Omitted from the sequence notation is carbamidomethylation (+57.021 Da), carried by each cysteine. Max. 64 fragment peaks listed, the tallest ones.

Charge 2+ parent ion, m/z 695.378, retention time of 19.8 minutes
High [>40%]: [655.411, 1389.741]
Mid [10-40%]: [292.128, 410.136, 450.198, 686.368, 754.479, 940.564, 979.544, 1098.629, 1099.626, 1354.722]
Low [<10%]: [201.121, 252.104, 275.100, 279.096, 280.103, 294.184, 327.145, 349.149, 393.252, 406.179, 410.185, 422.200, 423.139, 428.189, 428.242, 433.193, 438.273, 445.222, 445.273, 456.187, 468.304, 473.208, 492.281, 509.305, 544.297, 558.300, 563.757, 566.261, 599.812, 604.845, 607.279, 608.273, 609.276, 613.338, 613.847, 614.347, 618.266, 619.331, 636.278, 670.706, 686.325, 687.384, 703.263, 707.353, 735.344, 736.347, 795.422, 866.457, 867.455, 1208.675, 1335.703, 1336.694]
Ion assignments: 201.121 (y(2)-NH3), 275.100 (b(2)-NH3), 292.128 (b(2)), 349.149 (b(3)), 422.200 (a(4)), 438.273 (internal PLNI), 445.273 (y(4)), 450.198 (b(4)), 509.305 (internal PLNIA), 604.845 (y(11)-H2O^2+), 613.847 (y(11)^2+), 618.266 (b(5)-H2O), 636.278 (b(5)), 655.411 (y(6)), 686.368 (precursor-H2O^2+), 707.353 (a(6)), 735.344 (b(6)), 754.479 (y(7)), 940.564 (y(8)), 1098.629 (y(10)), 1099.626 (y(10) 13C), 1208.675 (y(11)-H2O), 1389.741 (precursor)
Peptide call: YQGTWVPLNIAK
Conf.: 99%
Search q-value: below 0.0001 | Protein: Transcription factor MBP1 (MBP1, P39678) | Residues: 73-84 | Organism: Saccharomyces cerevisiae | Observed mass: 1388.741 Da | Order not fixed by the main ion series: P7-L8, N9-K12
Further peaks fit a co-eluting peptide: DYMLASESVVFK (2+, m/z 694.84): 279.096 (b(2)), 393.252 (y(3)), 410.136 (b(3)), 795.422 (y(7)), 866.457 (y(8)), 979.544 (y(9))

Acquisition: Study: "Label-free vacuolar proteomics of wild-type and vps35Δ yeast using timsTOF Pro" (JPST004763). Species sampled: Saccharomyces cerevisiae. The protease used was trypsin. Note that the instrument was timsTOF Pro.